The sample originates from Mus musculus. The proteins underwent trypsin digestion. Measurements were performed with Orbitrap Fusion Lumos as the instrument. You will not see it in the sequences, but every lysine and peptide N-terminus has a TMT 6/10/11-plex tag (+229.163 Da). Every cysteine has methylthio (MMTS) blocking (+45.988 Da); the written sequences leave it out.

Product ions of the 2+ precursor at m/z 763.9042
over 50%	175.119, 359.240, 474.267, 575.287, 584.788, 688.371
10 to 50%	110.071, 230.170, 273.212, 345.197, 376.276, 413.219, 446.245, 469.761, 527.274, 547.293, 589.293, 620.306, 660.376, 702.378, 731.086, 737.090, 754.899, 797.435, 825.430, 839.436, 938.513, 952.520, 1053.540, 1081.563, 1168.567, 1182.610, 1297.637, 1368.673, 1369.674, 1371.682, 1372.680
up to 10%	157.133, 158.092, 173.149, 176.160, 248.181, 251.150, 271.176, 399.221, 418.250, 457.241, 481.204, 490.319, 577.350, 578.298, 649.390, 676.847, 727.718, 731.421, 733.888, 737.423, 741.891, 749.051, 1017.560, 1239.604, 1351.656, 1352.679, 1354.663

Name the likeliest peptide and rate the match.
DTQ(+0.98)LHLDDALR - very strong, 99%

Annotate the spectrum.
110.071: Imm-H
158.092: y1-17
175.119: y1
230.170: intact tag
251.150: LH internal
271.176: y2-17
345.197: b1
359.240: y3
413.219: b5^2
418.250: a2
446.245: b2
457.241: y4-17
469.761: b6^2
474.267: y4
481.204: HLDD internal
527.274: b7^2
547.293: a3
575.287: b3
584.788: b8^2
589.293: y5
620.306: b9^2
660.376: a4
676.847: b10^2
688.371: b4
702.378: y6
754.899: prec-18^2
797.435: a5
825.430: b5
839.436: y7
938.513: b6
952.520: y8
1053.540: b7
1081.563: y9
1168.567: b8
1182.610: y10
1239.604: b9
1352.679: b10

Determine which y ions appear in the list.
y1, y3, y4, y5, y6, y7, y8, y9 and y10.